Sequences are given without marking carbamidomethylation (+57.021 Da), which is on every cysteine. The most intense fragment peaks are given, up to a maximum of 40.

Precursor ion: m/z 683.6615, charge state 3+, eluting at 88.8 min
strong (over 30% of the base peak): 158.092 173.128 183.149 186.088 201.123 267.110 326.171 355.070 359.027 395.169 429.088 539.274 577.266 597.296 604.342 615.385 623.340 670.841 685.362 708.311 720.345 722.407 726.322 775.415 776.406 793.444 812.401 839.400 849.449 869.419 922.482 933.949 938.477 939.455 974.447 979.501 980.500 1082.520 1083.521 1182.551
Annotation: 623.34 = y5 | 722.41 = y6 +V | 793.44 = y7 +A | 922.48 = y8 +E | 1082.52 = y9 +C | 267.11 = b2 +EH | 395.17 = b3 +Q | 726.32 = b6 +PFS | 839.40 = b7 +L | 776.41 = y7-NH3 | 708.31 = b6-H2O | 1083.52 = y9 M+1
Call: EHQPFSLQCEAVYEALK, probability 0.99
Calculated mass: 2047.9673 Da
Precursor error: -2.3 ppm
Intensity explained: 32%
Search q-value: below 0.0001
Precursor neutral mass: 2047.963 Da
Stretches of unproven order: E1-H2, P4-S6, Y13-K17

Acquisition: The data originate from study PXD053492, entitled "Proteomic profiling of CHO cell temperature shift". Species: Cricetulus griseus. Sample details: strain: CHO-K1 (monoclonal antibody producing); material: cells; medium: SFM-II; treatment: 37 °C (no shift). enzyme=trypsin. Spectra were acquired by HCD fragmentation; the instrument was Orbitrap Eclipse.